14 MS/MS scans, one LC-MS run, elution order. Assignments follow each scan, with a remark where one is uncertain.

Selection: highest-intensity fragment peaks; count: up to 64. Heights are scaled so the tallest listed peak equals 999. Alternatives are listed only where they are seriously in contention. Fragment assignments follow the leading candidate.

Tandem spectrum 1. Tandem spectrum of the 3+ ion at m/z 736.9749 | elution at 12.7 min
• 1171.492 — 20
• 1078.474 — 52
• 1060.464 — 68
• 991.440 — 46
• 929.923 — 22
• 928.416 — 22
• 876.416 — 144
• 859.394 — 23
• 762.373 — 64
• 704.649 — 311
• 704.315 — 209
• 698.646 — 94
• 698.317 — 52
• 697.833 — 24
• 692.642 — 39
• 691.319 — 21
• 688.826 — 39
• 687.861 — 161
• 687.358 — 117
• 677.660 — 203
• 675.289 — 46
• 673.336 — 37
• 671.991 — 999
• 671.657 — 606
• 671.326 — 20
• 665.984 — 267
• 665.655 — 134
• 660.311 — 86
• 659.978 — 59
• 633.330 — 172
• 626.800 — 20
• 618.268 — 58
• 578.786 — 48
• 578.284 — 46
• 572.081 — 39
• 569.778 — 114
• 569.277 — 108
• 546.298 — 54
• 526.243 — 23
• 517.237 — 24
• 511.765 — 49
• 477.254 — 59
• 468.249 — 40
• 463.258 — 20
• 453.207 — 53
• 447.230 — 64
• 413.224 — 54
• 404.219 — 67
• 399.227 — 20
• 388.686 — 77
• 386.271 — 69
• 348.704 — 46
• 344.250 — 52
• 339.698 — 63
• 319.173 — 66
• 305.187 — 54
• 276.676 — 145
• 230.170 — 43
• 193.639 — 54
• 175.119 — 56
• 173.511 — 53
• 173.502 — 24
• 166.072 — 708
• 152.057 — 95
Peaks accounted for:
y1: 175.119
b1++: 193.639
tag ion: 230.170
b3-H3PO4++: 276.676
b4-H3PO4++: 305.187
y3: 319.173
b5-H3PO4++: 348.704
b1: 386.271
b5-H2O++: 388.686
b6-H3PO4++: 413.224
y4: 447.230
b6-H2O++: 453.207
b7-H3PO4++: 477.254
b7-H2O++: 517.237
b7++: 526.243
y5: 546.298
b9-H3PO4++: 618.268
y6: 633.330
b10-H3PO4++: 675.289
parent-H3PO4+++: 704.315
parent-H3PO4+++ M+1: 704.649
y7: 762.373
y8-NH3: 859.394
y8: 876.416
y9: 991.440
y10-H3PO4: 1060.464
Suggested sequence: (+229.16)-RPS(+79.97)GSEQS(+79.97)DNESVQSGR, probability 55%; or (+229.16)-RPS(+79.97)GS(+79.97)EQSDNESVQSGR, probability 40%
Observed mass: 2207.903 Da

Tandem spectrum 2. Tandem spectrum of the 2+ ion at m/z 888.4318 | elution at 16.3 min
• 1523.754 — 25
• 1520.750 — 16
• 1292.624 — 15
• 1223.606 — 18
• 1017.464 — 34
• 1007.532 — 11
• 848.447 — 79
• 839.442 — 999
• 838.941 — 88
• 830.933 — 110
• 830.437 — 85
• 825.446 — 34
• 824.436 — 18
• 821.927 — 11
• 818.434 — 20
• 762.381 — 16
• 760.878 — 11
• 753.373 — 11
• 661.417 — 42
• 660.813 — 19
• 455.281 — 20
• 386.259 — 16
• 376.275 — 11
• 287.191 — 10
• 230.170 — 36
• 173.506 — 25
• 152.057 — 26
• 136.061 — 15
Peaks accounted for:
tag ion: 230.170
b1: 287.191
y1: 376.275
b2: 386.259
b3-H3PO4: 455.281
y3: 661.417
parent-H3PO4++: 839.442
y7: 1007.532
b9-H3PO4: 1017.464
y9: 1223.606
y10-H3PO4: 1292.624
Suggested sequence: (+229.16)-GVS(+79.97)SESSGDREK(+229.16), probability 98%
Mods: a TMT 6/10/11-plex tag on the N-terminus, phosphorylation on S3 and a TMT 6/10/11-plex tag on K12; Formula: C63[13C]8H121N18[15N]2O30P; Share of listed intensity explained: 67%; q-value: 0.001; Observed mass: 1774.849 Da

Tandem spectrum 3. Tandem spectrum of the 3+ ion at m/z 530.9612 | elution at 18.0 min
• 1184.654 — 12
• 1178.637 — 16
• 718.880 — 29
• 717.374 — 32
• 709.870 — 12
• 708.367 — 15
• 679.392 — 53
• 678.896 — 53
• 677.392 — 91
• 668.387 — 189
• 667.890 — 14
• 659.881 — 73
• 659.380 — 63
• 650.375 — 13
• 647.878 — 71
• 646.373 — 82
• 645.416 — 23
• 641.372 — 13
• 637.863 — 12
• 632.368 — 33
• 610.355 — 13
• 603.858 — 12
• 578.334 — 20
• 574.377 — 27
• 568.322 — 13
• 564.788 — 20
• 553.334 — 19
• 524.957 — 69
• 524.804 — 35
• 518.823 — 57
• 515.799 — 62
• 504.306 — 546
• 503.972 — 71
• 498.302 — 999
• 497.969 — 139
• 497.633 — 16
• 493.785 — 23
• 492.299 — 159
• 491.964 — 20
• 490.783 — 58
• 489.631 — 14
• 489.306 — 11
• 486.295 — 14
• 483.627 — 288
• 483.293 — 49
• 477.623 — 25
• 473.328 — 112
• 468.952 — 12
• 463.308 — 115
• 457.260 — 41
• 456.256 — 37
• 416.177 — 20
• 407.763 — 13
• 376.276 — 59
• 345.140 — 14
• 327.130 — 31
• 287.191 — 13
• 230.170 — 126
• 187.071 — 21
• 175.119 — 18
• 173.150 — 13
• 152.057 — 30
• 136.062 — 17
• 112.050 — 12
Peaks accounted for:
tag ion: 230.170
b1: 287.191
y1: 376.276
b4-H3PO4++: 407.763
b3-H3PO4: 457.260
y2: 463.308
parent-H3PO4+++: 498.302
b6-H3PO4++: 515.799
y5++: 518.823
parent-H2O+++: 524.957
y6-H3PO4++: 553.334
b6++: 564.788
y3: 578.334
y7-H3PO4++: 603.858
Suggested sequence: (+229.16)-GTS(+79.97)K(+229.16)TDSK(+229.16), probability 95%
Mods: a TMT 6/10/11-plex tag on the N-terminus, phosphorylation on S3, a TMT 6/10/11-plex tag on K4 and a TMT 6/10/11-plex tag on K8; Formula: C56[13C]12H119N13[15N]3O24P; Share of listed intensity explained: 37%; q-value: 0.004; Observed mass: 1589.862 Da

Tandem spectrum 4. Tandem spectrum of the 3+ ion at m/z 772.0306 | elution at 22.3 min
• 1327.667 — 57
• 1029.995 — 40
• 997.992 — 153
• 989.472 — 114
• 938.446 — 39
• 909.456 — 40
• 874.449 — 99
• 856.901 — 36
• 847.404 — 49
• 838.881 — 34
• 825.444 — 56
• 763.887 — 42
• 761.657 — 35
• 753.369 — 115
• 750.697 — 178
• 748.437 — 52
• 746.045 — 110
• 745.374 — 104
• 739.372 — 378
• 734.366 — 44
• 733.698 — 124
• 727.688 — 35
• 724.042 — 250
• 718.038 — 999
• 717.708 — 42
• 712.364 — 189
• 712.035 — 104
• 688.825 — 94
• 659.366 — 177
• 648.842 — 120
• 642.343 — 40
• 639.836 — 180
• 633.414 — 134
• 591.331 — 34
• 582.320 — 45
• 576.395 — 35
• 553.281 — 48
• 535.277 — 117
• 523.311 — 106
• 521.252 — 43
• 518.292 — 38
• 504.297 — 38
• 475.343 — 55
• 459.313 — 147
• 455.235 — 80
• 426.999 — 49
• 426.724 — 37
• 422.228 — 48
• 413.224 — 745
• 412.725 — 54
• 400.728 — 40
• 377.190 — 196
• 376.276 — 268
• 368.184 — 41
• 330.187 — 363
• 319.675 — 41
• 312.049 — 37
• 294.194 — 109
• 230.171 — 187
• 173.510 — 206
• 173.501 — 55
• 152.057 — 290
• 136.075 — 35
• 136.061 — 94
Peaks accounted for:
tag ion: 230.171
y3++: 319.675
b4++: 330.187
y1: 376.276
b6-H3PO4++: 413.224
y2-CH4SO: 459.313
b8-H3PO4++: 518.292
y2: 523.311
b9-H3PO4++: 582.320
b10-H3PO4++: 639.836
b4-NH3: 642.343
b4: 659.366
b10++: 688.825
parent-H3PO4+++: 739.372
parent-CH4SO+++: 750.697
b6-H3PO4: 825.444
b13++: 838.881
b14-H3PO4++: 847.404
y6-CH4SO: 874.449
y6: 938.446
y7-CH4SO: 989.472
y10-CH4SO: 1327.667
Suggested sequence: (+229.16)-ASRDPS(+79.97)PIQDGNEDM(+15.99)K(+229.16), probability 99%
Mods: a TMT 6/10/11-plex tag on the N-terminus, phosphorylation on S6, oxidation on M15 and a TMT 6/10/11-plex tag on K16; Formula: C86[13C]8H155N24[15N]2O37PS; Share of listed intensity explained: 43%; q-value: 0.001; Observed mass: 2313.070 Da

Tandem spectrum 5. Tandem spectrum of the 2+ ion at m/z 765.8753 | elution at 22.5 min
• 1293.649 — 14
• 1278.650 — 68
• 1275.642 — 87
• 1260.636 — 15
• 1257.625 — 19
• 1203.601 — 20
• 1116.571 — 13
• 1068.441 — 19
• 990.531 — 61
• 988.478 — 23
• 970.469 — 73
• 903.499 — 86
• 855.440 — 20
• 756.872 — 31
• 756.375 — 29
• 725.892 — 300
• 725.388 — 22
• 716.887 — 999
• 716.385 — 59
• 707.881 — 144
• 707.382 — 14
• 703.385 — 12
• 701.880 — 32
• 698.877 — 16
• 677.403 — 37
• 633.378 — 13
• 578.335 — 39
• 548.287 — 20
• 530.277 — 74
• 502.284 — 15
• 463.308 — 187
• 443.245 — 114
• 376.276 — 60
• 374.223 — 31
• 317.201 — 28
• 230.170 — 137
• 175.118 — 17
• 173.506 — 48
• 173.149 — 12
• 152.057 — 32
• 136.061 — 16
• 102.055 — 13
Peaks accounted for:
immonium E: 102.055
tag ion: 230.170
b1: 317.201
b2: 374.223
y1: 376.276
b3-H3PO4: 443.245
y2: 463.308
b4-H3PO4: 530.277
y3: 578.335
y4: 677.403
parent-H3PO4++: 716.887
b6-H3PO4: 756.375
parent-H2O++: 756.872
b7-H3PO4: 855.440
y6: 903.499
b8-H3PO4: 970.469
y7: 990.531
b8: 1068.441
y9-H3PO4: 1116.571
Suggested sequence: (+229.16)-SGS(+79.97)SPEVDSK(+229.16), probability 95%
Mods: a TMT 6/10/11-plex tag on the N-terminus, phosphorylation on S3 and a TMT 6/10/11-plex tag on K10; Formula: C55[13C]8H106N13[15N]2O26P; Share of listed intensity explained: 67%; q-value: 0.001; Observed mass: 1529.736 Da

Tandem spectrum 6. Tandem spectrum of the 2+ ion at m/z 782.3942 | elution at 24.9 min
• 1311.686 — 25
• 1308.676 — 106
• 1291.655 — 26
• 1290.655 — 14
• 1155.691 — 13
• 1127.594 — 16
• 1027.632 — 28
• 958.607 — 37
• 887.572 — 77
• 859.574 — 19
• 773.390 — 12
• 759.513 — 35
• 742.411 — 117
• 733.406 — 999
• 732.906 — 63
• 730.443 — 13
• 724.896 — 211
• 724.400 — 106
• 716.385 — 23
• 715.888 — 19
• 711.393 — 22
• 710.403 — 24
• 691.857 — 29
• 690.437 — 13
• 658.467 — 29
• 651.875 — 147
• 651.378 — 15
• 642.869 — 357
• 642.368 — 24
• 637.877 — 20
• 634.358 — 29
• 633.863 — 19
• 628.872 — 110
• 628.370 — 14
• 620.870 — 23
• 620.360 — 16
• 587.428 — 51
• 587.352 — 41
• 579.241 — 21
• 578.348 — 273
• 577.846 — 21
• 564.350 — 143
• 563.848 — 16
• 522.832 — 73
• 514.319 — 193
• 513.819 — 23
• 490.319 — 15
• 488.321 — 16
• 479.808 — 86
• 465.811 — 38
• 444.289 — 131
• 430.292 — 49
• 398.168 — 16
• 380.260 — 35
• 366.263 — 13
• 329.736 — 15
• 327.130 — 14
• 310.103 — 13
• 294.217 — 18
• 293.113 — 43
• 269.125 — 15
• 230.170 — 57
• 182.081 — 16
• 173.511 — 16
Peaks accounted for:
y1: 182.081
tag ion: 230.170
y2-H2O: 293.113
b4++: 444.289
b5++: 479.808
b6-H3PO4++: 514.319
b7-H3PO4++: 578.348
y5-H3PO4: 579.241
b1: 587.428
b8-H3PO4++: 642.869
b2: 658.467
b8++: 691.857
parent-H3PO4++: 733.406
b3: 759.513
parent-H2O++: 773.390
a4: 859.574
b4: 887.572
b5: 958.607
b6-H3PO4: 1027.632
b7-H3PO4: 1155.691
Suggested sequence: (+229.16)-K(+229.16)ATQAS(+79.97)QEY, probability 98%
Mods: a TMT 6/10/11-plex tag on the N-terminus, a TMT 6/10/11-plex tag on K1 and phosphorylation on S6; Formula: C59[13C]8H109N14[15N]2O24P; Share of listed intensity explained: 58%; Observed mass: 1562.774 Da

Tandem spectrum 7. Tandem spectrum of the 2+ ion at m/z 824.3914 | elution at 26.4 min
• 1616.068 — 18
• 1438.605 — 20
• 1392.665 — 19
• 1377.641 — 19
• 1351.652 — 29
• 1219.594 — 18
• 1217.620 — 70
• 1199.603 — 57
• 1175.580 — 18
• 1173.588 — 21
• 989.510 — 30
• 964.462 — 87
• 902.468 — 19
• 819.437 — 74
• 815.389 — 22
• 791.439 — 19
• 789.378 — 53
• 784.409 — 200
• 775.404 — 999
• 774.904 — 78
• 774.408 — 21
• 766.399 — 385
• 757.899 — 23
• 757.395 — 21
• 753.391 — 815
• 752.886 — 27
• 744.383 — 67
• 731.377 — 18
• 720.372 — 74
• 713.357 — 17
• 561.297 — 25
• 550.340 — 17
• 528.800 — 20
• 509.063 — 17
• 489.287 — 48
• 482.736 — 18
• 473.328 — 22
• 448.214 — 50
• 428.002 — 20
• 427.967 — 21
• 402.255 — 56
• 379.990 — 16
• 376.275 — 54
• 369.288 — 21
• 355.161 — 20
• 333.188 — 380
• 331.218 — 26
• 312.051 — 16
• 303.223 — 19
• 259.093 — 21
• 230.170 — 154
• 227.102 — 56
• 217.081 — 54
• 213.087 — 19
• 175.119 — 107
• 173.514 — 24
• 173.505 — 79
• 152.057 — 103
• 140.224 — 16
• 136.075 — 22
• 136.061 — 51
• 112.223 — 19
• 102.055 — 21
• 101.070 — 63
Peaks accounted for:
y1: 175.119
tag ion: 230.170
a1: 303.223
b1: 331.218
y3: 333.188
b2: 402.255
y4: 448.214
b3: 489.287
y5: 561.297
b6: 720.372
parent-H3PO4++: 775.404
parent-H2O++: 815.389
b7: 819.437
b9-H3PO4: 989.510
b11-H3PO4: 1217.620
y13-H3PO4: 1219.594
Suggested sequence: (+229.16)-TASGSSVT(+79.97)SLDGTR, probability 50%; or (+229.16)-TASGSSVTS(+79.97)LDGTR, probability 45%
Observed mass: 1646.768 Da

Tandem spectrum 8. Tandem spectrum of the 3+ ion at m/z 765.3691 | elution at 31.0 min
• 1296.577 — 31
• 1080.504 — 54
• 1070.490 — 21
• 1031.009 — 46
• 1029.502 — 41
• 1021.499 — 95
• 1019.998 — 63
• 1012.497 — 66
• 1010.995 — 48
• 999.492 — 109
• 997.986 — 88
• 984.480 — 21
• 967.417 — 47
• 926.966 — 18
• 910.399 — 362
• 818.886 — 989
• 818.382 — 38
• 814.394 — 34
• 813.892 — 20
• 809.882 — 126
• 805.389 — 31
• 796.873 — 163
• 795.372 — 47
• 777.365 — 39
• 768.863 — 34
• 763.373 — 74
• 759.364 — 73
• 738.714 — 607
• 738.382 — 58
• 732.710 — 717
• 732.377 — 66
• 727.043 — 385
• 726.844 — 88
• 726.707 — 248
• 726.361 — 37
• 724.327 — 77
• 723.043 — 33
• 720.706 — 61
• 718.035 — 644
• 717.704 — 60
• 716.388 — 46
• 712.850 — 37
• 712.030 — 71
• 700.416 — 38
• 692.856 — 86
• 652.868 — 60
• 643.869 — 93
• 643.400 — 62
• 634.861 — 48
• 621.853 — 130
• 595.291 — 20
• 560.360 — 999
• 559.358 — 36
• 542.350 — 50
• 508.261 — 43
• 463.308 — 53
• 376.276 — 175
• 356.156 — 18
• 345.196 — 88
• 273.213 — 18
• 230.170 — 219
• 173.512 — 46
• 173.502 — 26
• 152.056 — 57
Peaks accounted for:
tag ion: 230.170
b1: 345.196
y1: 376.276
y2: 463.308
b2: 508.261
y3-H2O: 542.350
y3: 560.360
b3: 595.291
y4-H3PO4: 643.400
y10-H3PO4++: 643.869
y10++: 692.856
b11++: 726.844
parent-H3PO4+++: 732.710
parent-H2O+++: 759.364
b12++: 777.365
b5: 795.372
b13-H3PO4++: 818.886
b6: 910.399
b7: 967.417
b8: 1080.504
b10: 1296.577
Suggested sequence: (+229.16)-DYSEADGLSERTT(+79.97)PSK(+229.16), probability 95%
Mods: a TMT 6/10/11-plex tag on the N-terminus, phosphorylation on T13 and a TMT 6/10/11-plex tag on K16; Formula: C88[13C]8H155N22[15N]2O38P; Share of listed intensity explained: 52%; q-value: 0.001; Observed mass: 2293.085 Da

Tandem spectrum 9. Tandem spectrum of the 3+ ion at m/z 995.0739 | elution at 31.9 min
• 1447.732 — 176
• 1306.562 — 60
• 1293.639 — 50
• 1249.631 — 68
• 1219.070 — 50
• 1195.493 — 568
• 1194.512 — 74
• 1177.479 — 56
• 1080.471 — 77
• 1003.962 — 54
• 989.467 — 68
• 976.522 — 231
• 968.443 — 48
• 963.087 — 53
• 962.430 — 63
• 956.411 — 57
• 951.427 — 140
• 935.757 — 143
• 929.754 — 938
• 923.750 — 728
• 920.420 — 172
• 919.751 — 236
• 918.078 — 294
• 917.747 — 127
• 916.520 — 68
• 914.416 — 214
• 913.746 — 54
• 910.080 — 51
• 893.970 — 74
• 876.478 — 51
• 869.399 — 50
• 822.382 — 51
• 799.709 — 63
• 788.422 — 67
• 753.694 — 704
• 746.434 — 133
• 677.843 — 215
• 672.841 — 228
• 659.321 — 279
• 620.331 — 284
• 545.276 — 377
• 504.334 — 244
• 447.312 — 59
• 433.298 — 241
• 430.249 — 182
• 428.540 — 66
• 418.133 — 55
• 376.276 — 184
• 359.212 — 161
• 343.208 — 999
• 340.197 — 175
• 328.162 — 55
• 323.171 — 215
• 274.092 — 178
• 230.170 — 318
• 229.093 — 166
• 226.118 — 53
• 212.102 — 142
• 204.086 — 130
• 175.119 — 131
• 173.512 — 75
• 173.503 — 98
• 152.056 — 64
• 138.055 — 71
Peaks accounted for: nothing assigned
Suggested sequence: no confident match
Observed mass: 2982.200 Da

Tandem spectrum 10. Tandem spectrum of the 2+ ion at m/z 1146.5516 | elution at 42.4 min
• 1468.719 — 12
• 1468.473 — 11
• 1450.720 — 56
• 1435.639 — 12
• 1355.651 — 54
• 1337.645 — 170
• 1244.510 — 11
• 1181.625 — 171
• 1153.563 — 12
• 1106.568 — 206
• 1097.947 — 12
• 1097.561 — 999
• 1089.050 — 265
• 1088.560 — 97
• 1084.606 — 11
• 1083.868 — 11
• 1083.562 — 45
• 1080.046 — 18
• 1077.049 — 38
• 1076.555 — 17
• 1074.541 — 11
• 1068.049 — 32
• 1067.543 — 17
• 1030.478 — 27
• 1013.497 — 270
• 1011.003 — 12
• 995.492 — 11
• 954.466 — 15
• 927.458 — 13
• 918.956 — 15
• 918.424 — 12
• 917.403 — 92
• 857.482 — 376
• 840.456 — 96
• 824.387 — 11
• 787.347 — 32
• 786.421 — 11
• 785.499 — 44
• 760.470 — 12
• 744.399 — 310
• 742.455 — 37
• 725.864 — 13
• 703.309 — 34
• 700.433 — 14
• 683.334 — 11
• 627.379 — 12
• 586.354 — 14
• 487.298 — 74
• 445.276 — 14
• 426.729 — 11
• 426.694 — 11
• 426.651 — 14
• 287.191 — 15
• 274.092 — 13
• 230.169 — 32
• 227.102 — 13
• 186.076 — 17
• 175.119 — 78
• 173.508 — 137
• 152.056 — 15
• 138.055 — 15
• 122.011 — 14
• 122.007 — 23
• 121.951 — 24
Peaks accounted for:
y1: 175.119
tag ion: 230.169
b1: 287.191
a2: 445.276
y4: 487.298
b3: 586.354
b12-H3PO4++: 725.864
b4: 742.455
y7: 744.399
b5-NH3: 840.456
b5: 857.482
y18-H3PO4++: 954.466
y10-H2O: 995.492
y10: 1013.497
parent-H3PO4++: 1097.561
y12-H3PO4: 1153.563
b9-H3PO4: 1181.625
y14-H3PO4: 1337.645
b12-H3PO4: 1450.720
Suggested sequence: (+229.16)-GWLRDPSAS(+79.97)PGDAGEQAIR, probability 95%
Mods: a TMT 6/10/11-plex tag on the N-terminus and phosphorylation on S9; Formula: C92[13C]4H152N28[15N]O34P; Share of listed intensity explained: 64%; Observed mass: 2291.089 Da

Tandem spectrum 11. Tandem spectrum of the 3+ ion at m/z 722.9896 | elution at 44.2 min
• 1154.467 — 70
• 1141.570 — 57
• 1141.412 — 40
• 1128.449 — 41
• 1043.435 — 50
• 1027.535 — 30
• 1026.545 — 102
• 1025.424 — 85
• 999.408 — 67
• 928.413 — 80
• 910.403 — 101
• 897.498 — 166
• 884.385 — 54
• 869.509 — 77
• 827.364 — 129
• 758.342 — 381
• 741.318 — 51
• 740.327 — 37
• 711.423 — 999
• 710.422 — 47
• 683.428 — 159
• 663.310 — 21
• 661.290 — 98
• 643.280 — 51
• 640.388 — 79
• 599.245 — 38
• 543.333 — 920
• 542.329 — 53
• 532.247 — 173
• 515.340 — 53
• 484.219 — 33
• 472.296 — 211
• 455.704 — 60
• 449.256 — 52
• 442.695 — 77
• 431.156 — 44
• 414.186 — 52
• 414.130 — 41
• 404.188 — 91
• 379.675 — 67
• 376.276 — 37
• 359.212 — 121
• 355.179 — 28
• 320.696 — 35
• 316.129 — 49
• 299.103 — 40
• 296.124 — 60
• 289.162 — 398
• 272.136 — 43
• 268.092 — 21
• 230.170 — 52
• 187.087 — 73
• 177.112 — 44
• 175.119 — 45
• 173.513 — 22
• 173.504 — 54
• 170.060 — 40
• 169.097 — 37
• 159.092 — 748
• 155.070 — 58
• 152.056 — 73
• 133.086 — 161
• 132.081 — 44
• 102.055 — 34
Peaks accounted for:
immonium E: 102.055
immonium W: 159.092
internal-AP: 169.097
y1: 175.119
tag ion: 230.170
y2-NH3: 272.136
y2: 289.162
internal-WE: 316.129
internal-PAW: 355.179
b1: 359.212
y6++: 379.675
y3: 404.188
y7-H3PO4++: 414.186
internal-WED: 431.156
b2: 472.296
internal-PAWE: 484.219
a3: 515.340
y4: 532.247
b3: 543.333
internal-PAWED: 599.245
b4: 640.388
y5-H2O: 643.280
y5: 661.290
a5: 683.428
b5: 711.423
y6-H2O: 740.327
y6-NH3: 741.318
y6: 758.342
y7-H3PO4: 827.364
a6: 869.509
b6: 897.498
y8-H3PO4: 928.413
b7: 1026.545
y9-H3PO4: 1043.435
y9: 1141.412
b8: 1141.570
Suggested sequence: (+229.16)-ELAPAWEDTS(+79.97)PEQDNR, probability 99%
Mods: a TMT 6/10/11-plex tag on the N-terminus and phosphorylation on S10; Formula: C86[13C]4H137N23[15N]O36P; Share of listed intensity explained: 79%; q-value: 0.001; Observed mass: 2165.947 Da

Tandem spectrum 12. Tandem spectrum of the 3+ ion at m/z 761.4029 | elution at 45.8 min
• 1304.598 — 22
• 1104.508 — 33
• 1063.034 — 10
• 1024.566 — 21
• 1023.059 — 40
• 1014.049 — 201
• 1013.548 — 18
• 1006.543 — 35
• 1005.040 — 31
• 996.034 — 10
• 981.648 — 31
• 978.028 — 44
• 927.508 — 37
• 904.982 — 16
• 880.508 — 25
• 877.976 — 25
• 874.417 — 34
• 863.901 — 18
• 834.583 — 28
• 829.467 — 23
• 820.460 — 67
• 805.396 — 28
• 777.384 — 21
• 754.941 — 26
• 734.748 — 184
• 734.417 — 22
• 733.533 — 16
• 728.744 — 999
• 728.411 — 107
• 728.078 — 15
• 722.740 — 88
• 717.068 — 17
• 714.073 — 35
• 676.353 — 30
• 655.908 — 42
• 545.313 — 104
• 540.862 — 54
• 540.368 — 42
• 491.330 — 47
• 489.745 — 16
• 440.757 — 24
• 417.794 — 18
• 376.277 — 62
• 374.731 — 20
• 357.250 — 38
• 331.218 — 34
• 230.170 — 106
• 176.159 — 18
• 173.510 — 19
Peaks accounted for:
tag ion: 230.170
b1: 331.218
y1: 376.277
y3++: 417.794
y4++: 491.330
y5++: 540.862
b3: 545.313
y7++: 655.908
b4: 676.353
parent-H3PO4+++: 728.744
y2: 733.533
y9-H3PO4++: 754.941
b5: 805.396
y10-H3PO4++: 820.460
y3: 834.583
b6-H3PO4: 874.417
y11-H3PO4++: 877.976
b12-H3PO4++: 904.982
y12-H3PO4++: 927.508
y4: 981.648
b8-H3PO4: 1104.508
Suggested sequence: (+229.16)-TVDMES(+79.97)TEVFTK(+229.16)K(+229.16), probability 98%
Mods: a TMT 6/10/11-plex tag on the N-terminus, phosphorylation on S6, a TMT 6/10/11-plex tag on K12 and a TMT 6/10/11-plex tag on K13; Formula: C89[13C]12H168N18[15N]3O33PS; Share of listed intensity explained: 61%; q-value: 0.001; Observed mass: 2281.187 Da

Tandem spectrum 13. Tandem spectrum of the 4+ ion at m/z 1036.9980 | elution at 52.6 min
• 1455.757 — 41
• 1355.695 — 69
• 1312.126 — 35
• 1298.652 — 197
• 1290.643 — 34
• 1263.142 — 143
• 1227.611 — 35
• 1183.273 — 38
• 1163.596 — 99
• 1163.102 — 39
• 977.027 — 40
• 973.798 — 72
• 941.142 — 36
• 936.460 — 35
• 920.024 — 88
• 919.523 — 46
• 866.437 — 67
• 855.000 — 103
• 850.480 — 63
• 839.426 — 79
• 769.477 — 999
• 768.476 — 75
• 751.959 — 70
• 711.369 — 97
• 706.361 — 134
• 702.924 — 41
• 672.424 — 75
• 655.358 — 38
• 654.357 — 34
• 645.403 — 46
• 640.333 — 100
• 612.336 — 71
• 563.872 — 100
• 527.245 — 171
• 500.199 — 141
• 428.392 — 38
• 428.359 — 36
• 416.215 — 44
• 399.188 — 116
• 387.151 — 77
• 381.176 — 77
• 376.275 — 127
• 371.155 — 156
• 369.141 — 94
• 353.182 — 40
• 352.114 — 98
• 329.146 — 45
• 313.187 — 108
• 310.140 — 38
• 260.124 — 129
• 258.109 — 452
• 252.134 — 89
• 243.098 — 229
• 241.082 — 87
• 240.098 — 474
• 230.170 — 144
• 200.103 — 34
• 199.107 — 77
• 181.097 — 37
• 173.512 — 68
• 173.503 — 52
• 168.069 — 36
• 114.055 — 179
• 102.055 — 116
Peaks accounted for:
immonium E: 102.055
b1: 114.055
internal-PT-H2O: 181.097
internal-PT: 199.107
internal-AQ: 200.103
tag ion: 230.170
internal-EQ-H2O: 240.098
b2: 243.098
internal-EQ: 258.109
internal-QLA: 313.187
internal-AEQ: 329.146
internal-EQE-H2O: 369.141
b3: 371.155
y1: 376.275
internal-EQE: 387.151
internal-EPTA: 399.188
b4: 500.199
internal-PTAEQ: 527.245
y6++: 563.872
internal-PTAEQL: 640.333
y7++: 645.403
y4: 672.424
y9++: 751.959
y5: 769.477
y11-H3PO4++: 855.000
y12-H3PO4++: 919.523
y12-H3PO4++ M+1: 920.024
y20+++: 936.460
y13-H3PO4++: 977.027
y16-H3PO4++: 1163.102
y16-H3PO4++ M+1: 1163.596
y17-H3PO4++: 1227.611
y18-H3PO4++: 1263.142
y19-H3PO4++: 1298.652
y18++: 1312.126
Suggested sequence: (+42.01)-AEQEPTAEQLAQIAAENEEDEHS(+79.97)VNYK(+229.16)PPAQK(+229.16), probability 99%
Mods: acetylation on the N-terminus, phosphorylation on S23, a TMT 6/10/11-plex tag on K27 and a TMT 6/10/11-plex tag on K32; Formula: C169[13C]8H277N44[15N]2O66P; Share of listed intensity explained: 73%; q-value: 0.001; Observed mass: 4143.963 Da

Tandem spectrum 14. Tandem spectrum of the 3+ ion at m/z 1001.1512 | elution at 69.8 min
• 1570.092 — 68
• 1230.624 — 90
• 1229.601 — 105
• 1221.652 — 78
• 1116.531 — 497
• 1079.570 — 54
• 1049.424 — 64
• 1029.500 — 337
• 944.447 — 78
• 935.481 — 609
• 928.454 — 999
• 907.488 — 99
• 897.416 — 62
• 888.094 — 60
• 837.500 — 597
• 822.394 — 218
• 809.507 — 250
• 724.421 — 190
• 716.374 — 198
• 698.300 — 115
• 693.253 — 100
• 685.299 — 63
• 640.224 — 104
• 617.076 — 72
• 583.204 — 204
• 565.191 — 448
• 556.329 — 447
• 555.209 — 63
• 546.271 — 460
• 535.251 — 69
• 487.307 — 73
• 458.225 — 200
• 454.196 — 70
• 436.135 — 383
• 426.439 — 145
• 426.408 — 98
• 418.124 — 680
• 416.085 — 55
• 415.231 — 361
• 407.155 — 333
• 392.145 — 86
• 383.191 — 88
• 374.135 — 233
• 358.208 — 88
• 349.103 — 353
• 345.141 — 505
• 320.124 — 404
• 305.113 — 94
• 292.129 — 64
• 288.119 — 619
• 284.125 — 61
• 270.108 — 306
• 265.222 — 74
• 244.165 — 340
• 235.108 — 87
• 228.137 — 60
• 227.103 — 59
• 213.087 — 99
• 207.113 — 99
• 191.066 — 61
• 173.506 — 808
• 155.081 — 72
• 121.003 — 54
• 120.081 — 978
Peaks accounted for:
y2: 191.066
y3-H2O: 270.108
y3: 288.119
y4: 345.141
internal-LGPD: 383.191
y5: 458.225
b3: 487.307
b4-H3PO4: 556.329
b6-H3PO4: 724.421
b6: 822.394
b7-H3PO4: 837.500
a7: 907.488
b7: 935.481
Suggested sequence: (+229.16)-GTVS(+79.97)PALPTGESPEWVQEQGALLGPDG, probability 90%
Mods: a TMT 6/10/11-plex tag on the N-terminus and phosphorylation on S4; Formula: C126[13C]4H203N31[15N]O47P; Share of listed intensity explained: 27%; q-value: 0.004; Observed mass: 3000.432 Da

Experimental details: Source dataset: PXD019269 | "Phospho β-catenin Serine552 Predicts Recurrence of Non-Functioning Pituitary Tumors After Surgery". Sample species: Homo sapiens. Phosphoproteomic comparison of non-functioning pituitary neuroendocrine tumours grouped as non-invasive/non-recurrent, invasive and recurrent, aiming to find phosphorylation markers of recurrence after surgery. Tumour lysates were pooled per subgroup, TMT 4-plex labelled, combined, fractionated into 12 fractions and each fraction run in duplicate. SDS lysis of frozen tumour tissue, pooling per subgroup, trypsin digestion, TMT 4-plex labelling, basic pH RP fractionation into 12 fractions, TiO2 phosphopeptide enrichment; nanoLC-MS/MS on Orbitrap Fusion/Velos, HCD, data-dependent. Sample details: material: pituitary tumour tissue; clinical group: non-functioning pituitary tumour; extract: TiO2 phosphopeptide enrichment; tmt channels: non-invasive/non-recurrent (126), invasive (127, 129), recurrent (130); fraction: bRPLC fraction 6. The digestion used trypsin. Fragmentation type: HCD.